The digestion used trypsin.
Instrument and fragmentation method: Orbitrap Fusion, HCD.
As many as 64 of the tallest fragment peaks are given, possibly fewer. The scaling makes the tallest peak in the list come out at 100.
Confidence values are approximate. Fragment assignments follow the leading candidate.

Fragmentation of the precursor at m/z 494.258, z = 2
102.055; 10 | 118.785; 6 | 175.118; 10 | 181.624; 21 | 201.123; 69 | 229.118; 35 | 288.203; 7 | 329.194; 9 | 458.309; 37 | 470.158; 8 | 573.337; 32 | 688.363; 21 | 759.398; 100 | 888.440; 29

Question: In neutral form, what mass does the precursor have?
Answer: Multiplying (m/z − 1.00728) by 2 gives a neutral mass of 986.501 Da.

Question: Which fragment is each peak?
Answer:
102.055  immonium E
175.118  y1
201.123  a2
229.118  b2
288.203  y2
458.309  y4
573.337  y5
688.363  y6
759.398  y7
888.440  y8

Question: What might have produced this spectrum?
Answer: VEADDGIIR (near certain, 99%)

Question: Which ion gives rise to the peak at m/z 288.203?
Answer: Ion: y2. m/z: 288.203. Corresponds to the last 2 residues (IR), charge 1+.

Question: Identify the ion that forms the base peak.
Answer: m/z 759.398: y7, the last 7 residues (ADDGIIR), charge 1+.

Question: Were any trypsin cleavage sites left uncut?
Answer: It has none.

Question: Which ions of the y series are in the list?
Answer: y1, y2, y4, y5, y6, y7 and y8.